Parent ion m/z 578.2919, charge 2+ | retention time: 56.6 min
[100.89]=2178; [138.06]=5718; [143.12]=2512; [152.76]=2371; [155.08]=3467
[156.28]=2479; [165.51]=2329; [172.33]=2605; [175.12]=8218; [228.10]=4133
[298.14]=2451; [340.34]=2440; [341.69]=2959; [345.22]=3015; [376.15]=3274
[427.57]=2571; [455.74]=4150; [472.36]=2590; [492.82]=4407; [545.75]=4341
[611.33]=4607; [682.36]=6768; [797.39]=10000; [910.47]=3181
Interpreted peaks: 175.12 = y1, 228.10 = b3-H2O, 341.69 = y6^2+, 345.22 = y3, 455.74 = y8^2+, 611.33 = y5, 682.36 = y6, 797.39 = y7, 910.47 = y8
Match: SGTIDAHELGR
Est. probability: 99%
Chemical formula: C47H78N16O18; Monoisotopic mass: 1154.5680 Da; Error: +1.1 ppm; Matched intensity: 51%; Source protein: EF-hand domain-containing protein (LOC112286970, A0A2K1K331); Location: 154-164; Neutral mass: 1154.569 Da; Stretches of unproven order: S1-T3, H7-E8, L9-G10

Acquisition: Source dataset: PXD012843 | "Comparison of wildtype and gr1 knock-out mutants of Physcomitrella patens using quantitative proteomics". The material is from Physcomitrium patens. 15N metabolic labelling of protonema, mill homogenisation, SDS extraction, FASP tryptic digestion; nanoLC C18 50 cm gradient on Q Exactive Plus, positive mode, top-12 HCD data-dependent acquisition. Sample conditions: material: protonema; treatment: high light; time: 1 h; mixed genotypes: wild type background (plastid roGFP2 sensor line) and gr1 knockout. The peptides result from digestion with trypsin. Note that fragmentation was by HCD.